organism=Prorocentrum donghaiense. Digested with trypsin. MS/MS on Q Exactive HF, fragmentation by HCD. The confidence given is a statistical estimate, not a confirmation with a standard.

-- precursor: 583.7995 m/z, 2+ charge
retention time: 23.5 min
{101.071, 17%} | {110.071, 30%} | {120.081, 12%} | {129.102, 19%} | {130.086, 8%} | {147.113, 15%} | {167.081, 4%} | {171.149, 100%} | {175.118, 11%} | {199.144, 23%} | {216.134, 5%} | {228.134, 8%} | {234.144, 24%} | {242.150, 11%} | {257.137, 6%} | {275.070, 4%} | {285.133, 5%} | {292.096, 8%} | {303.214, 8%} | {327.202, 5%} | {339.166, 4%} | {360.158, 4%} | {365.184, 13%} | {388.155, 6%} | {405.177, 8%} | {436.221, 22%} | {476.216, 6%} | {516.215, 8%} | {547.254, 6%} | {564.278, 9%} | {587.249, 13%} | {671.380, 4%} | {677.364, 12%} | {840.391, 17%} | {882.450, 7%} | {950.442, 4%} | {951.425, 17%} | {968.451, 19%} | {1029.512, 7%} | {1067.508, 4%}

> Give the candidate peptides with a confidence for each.
* VVQM[Dioxidation]LQAMSK | 90%

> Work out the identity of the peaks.
imm. Q at 101.071, y1-H2O at 129.102, y1-NH3 at 130.086, y1 at 147.113, a2 at 171.149, b2 at 199.144, y2-H2O at 216.134, VQ internal at 228.134, y2 at 234.144, LQ internal at 242.150, QM[Dioxidation] internal at 292.096, b3 at 327.202, y3 at 365.184, QM[Dioxidation]L internal at 405.177, y4 at 436.221, y8-NH3++ at 476.216, y5-NH3 at 547.254, y5 at 564.278, y6 at 677.364, y7 at 840.391, y8-H2O at 950.442, y8-NH3 at 951.425, y8 at 968.451